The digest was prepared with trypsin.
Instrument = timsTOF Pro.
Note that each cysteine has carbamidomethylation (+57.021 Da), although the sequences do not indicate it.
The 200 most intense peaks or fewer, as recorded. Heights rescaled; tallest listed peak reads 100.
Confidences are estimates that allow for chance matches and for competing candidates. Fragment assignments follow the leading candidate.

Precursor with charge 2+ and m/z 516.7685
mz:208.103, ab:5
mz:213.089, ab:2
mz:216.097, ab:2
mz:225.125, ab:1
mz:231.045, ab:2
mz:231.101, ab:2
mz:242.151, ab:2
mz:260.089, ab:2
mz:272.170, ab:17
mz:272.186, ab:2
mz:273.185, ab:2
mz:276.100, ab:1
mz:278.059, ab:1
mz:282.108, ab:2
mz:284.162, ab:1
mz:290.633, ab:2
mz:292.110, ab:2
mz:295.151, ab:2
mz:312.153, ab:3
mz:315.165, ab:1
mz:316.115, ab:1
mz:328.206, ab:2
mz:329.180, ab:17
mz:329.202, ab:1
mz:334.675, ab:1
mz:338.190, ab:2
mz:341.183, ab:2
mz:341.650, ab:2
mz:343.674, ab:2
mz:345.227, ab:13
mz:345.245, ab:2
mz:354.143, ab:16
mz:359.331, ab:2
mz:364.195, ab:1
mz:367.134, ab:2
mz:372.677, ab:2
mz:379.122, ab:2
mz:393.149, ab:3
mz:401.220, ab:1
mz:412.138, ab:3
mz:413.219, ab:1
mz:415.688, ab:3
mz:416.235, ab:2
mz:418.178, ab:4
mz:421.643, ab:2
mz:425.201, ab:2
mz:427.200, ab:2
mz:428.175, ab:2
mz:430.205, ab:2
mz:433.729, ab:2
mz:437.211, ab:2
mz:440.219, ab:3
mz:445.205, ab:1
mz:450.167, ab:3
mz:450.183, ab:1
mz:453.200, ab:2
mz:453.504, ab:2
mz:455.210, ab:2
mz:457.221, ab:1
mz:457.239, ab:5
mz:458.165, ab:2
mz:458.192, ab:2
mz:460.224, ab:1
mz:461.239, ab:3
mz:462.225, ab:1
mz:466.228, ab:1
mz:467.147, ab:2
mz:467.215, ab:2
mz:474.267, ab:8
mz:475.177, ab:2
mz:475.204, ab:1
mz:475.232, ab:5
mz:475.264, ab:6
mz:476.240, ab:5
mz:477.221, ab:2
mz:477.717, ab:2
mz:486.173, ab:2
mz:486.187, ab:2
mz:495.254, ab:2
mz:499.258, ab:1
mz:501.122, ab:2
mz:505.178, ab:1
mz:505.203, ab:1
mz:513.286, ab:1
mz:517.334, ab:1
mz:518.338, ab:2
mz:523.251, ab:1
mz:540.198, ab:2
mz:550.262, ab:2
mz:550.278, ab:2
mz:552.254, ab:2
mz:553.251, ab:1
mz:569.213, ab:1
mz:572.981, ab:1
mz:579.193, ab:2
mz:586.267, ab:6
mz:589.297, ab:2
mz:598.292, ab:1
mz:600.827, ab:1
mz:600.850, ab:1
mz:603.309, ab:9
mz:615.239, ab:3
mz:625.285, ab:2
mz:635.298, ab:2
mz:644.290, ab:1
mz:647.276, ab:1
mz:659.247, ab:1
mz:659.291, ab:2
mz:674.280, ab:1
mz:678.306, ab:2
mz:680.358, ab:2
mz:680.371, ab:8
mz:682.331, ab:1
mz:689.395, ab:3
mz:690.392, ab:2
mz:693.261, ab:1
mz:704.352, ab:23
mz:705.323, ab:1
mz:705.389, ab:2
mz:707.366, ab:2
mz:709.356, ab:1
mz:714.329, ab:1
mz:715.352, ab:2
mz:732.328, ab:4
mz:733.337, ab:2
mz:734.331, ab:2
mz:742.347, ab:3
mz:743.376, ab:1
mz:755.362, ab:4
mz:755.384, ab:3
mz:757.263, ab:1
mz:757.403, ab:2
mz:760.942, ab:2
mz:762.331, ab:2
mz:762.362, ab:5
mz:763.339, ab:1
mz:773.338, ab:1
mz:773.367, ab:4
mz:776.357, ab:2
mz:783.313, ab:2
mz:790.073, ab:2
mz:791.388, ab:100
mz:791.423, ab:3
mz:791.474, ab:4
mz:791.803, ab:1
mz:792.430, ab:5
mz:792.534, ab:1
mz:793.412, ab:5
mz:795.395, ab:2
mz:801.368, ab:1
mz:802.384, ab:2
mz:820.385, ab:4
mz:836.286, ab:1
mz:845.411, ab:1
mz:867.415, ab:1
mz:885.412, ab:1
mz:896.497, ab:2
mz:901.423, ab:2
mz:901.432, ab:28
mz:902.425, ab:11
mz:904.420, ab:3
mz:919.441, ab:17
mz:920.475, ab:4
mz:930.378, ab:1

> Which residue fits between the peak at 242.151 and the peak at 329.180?
With a residue mass of 87.032, serine (S) matches the gap of 87.029.

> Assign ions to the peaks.
345.227: y3 | 474.267: y4 | 603.309: y5 | 704.352: y6 | 791.388: y7 | 919.441: y8 | 460.224: y8²⁺ | 242.151: b2 | 329.180: b3 | 457.239: y4-NH3 | 343.674: y6-H2O²⁺ | 773.367: y7-H2O | 901.432: y8-H2O | 902.425: y8-NH3 | 225.125: b2-NH3 | 312.153: b3-NH3 | 216.097: internal-QS | 316.115: internal-EEG

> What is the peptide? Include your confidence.
IQSTEEGIR
Estimated probability: 99%
Alternative assignments: none

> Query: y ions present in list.
y3, y4, y5, y6, y7 and y8.